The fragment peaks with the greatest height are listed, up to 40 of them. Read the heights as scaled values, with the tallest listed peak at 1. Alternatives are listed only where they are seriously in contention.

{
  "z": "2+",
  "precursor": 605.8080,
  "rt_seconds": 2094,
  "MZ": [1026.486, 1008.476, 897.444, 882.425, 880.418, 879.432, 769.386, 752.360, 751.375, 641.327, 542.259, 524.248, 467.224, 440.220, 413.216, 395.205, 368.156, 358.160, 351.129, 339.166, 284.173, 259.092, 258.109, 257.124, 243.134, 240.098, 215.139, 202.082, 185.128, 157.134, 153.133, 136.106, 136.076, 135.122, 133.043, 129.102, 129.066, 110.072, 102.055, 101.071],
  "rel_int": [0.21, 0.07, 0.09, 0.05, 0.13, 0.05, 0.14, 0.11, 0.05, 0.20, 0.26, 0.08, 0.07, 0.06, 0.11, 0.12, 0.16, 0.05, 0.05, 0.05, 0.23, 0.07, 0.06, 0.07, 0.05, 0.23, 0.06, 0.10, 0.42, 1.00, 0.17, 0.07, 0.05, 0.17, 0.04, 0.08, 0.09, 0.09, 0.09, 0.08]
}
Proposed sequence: ALEQQVEEMK(+6) 99%
Elemental formula: C44[13C]6H85N13O19S
Precursor error: +0.6 ppm
Intensity explained: 85%
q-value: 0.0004
Residues the ladder does not order: A1-L2
Peaks accounted for: imm. Q at 101.071, imm. E at 102.055, y1-18 at 135.122, y1-17 at 136.106, y1 at 153.133, a2 at 157.134, b2 at 185.128, internal LE-28 at 215.139, internal EQ-18 at 240.098, internal LE at 243.134, internal QQ at 257.124, internal EQ at 258.109, internal EE at 259.092, y2 at 284.173, internal VEE at 358.160, y3-18 at 395.205, y3 at 413.216, y7-18^2+ at 440.220, y4-18 at 524.248, y4 at 542.259, y5 at 641.327, y6-18 at 751.375, y6-17 at 752.360, y6 at 769.386, y7-18 at 879.432, y7-17 at 880.418, y7 at 897.444, y8-18 at 1008.476, y8 at 1026.486

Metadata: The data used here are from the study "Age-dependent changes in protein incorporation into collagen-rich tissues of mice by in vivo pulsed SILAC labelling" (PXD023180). Biological source: Mus musculus. Experimental condition: treatment: pulsed SILAC heavy lysine diet. Enzyme used for proteolysis: trypsin. Fragmentation was carried out by HCD.